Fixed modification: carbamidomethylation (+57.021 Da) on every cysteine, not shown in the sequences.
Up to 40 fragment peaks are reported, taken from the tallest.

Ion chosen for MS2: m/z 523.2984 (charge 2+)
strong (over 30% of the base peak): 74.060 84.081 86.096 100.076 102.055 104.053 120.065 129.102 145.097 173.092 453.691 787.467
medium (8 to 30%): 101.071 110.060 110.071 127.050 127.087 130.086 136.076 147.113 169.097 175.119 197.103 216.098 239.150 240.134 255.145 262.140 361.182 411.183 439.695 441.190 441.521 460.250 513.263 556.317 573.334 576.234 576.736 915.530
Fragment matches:
y1+	175.119
y5+	556.317
y2-NH3+	255.145
b2-NH3+	197.103
Imm-L/I	86.096
Imm-Q	101.071
Imm-Y	136.076
Candidates:
1. GRYIGQVPR (prob. 90%)
Chemical formula: C46H76N16O12; Explained intensity: 14%; Bonds covered: 2 of 8; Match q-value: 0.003; Residues whose order the peaks leave open: G1-I4, G5-P8

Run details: Proteins were digested with trypsin.